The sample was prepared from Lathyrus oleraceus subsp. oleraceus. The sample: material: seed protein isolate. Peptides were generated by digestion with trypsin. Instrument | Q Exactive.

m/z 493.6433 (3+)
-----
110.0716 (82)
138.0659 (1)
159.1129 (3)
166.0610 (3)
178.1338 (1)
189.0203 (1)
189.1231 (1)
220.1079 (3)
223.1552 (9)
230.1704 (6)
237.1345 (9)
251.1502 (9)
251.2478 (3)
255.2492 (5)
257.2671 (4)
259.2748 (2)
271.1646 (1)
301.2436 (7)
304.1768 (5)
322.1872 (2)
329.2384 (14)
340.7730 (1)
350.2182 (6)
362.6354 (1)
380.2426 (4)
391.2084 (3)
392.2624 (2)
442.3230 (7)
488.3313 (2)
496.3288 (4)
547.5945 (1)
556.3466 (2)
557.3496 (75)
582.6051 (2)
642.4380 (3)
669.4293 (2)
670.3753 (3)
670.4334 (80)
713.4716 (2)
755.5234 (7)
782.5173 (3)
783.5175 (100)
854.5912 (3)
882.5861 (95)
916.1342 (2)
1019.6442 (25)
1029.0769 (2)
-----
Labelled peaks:
189.12 → y2
329.24 → b1
442.32 → b2
557.35 → b3
670.43 → b4
783.52 → b5
882.59 → b6
1019.64 → b7
301.24 → a1
642.44 → a4
755.52 → a5
854.59 → a6
223.16 → int(HI-28)
237.13 → int(VH)
251.15 → int(HI)
322.19 → int(HIA)
350.22 → int(IVH)
110.07 → imm(H)
230.17 → tag ion
Potential peptides:
#1 (+229.16)-VIDLIVHIASVA [99%]
Modifications: a TMT 6/10/11-plex tag on the N-terminus | Formula: C66[13C]4H120N15[15N]O18 | Monoisotopic mass: 1477.9071 Da | Error: +0.7 ppm | Protein match: Glyceraldehyde-3-phosphate dehydrogenase (KIW84_052836, A0A9D4WR48) | Residues: 329-340 | Taxon: Pisum sativum